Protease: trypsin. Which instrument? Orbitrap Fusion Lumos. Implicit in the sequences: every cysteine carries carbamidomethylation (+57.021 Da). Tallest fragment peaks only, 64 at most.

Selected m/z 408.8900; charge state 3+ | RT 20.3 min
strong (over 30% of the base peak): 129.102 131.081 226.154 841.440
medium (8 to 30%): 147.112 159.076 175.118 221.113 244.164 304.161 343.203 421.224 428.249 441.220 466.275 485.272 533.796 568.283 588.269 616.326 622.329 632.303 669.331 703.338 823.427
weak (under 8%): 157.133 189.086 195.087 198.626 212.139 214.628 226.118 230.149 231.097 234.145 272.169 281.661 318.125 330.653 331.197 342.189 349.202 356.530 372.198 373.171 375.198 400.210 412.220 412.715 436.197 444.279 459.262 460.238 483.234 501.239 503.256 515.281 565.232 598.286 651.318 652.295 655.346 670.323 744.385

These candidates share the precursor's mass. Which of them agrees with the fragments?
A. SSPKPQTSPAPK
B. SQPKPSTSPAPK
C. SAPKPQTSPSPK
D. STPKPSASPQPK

Answer: C
The matched b and y ions number 2 for A, 2 for B, 13 for C and 3 for D.

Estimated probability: 0.99
Labelled peaks: y8 841.440; a2 131.081; y1-H2O 129.102; y2-H2O 226.154; y8^2 421.224; b2 159.076; y2 244.164; y4 428.249; y10^2 533.796; y9^2 485.272; y1 147.112; y6 616.326; y8-H2O 823.427; internal-PQ 226.118; y5 515.281; y3 331.197; y4^2 214.628; internal-TSPS 373.171; y8-H2O^2 412.220; y7 744.385; internal-TS 189.086; y8-NH3^2 412.715